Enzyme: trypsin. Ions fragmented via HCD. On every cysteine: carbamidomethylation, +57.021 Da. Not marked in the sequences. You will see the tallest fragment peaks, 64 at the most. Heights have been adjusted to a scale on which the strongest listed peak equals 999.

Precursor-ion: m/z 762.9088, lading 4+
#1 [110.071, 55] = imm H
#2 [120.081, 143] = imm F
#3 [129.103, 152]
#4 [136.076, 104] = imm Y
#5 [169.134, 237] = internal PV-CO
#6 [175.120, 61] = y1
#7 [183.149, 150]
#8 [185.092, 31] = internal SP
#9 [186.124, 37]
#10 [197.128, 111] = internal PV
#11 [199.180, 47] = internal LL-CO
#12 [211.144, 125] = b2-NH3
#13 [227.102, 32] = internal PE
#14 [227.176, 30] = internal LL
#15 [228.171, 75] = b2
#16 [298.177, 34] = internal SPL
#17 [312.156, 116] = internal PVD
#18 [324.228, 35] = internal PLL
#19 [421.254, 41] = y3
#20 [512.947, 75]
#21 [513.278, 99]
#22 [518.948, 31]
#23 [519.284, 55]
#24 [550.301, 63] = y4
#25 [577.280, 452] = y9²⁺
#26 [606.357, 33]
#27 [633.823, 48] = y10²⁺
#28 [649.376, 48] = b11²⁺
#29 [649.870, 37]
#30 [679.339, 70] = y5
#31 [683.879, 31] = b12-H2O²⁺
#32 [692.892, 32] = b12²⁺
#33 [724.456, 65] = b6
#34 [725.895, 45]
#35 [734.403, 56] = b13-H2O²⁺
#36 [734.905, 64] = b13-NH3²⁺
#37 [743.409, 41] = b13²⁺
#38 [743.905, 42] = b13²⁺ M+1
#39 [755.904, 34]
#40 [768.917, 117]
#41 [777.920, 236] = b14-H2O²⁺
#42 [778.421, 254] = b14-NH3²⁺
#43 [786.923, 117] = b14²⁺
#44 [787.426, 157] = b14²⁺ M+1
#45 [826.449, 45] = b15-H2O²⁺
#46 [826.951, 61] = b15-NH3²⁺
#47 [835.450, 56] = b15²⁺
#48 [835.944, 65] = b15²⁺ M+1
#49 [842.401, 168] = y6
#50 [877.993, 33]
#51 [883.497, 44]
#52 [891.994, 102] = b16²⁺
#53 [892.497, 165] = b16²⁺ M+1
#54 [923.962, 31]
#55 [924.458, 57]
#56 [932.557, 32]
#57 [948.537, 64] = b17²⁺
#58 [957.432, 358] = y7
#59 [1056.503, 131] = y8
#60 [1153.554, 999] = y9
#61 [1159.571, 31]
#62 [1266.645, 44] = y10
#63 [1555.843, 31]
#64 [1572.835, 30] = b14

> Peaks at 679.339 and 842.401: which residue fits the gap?
Gap: 163.062 | Match: tyrosine (Y) | Residue mass: 163.063

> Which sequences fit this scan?
1. VKVIFHPEFLSSTSPLLPVDYEEFVR [99%]

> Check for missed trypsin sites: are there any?
1, C-terminal to K2.

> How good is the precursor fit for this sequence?
The error is +1.7 ppm relative to the theoretical m/z of 762.9075.

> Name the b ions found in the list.
b2, b6, b11, b12, b13, b14, b15, b16 and b17.